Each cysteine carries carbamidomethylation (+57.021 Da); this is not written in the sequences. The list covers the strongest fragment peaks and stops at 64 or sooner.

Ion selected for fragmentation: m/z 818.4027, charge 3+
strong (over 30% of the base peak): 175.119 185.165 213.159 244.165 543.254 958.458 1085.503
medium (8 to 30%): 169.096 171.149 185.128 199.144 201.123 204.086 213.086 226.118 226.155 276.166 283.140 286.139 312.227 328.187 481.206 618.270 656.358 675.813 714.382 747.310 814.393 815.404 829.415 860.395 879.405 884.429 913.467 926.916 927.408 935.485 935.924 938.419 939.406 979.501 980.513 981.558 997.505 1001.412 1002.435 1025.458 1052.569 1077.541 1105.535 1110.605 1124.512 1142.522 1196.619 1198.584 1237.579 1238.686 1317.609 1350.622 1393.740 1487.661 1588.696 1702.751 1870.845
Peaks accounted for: y4 at 481.206, y5 +H at 618.270, y6 +E at 747.310, y7 +L at 860.395, y9 +PQ at 1085.503, y9++ at 543.254, y10 +L at 1198.584, b10 at 1142.522, b8-H2O at 938.419, b8-NH3 at 939.406, b10-H2O at 1124.512, b11-H2O at 1237.579, internal IDV at 328.187
Peptide call: EEPKEDIDVSILPQLEHCSSK
Assignment confidence: 90%
Modifications: only the fixed ones
Molecular formula: C104H169N27O39S
Calculated monoisotopic mass: 2452.1792 Da
Intensity explained: 23%
Bonds covered: 7 of 20
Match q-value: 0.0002
Protein: Gamma-aminobutyric acid type B receptor subunit 1 (Gabbr1, Q9WV18)
Location: 743-763
Organism: Mus musculus
Stretches of unproven order: E1-S10, P13-Q14, C18-K21

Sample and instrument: organism=Mus musculus. Conditions of this sample: material: whole brain; genotype: microglia-specific Grb2 knockout (Cx3cr1-Cre Grb2 fl/fl); health: hydrocephalus. For digestion, trypsin was used. The instrument in this experiment was Q Exactive Plus; ions were fragmented by HCD.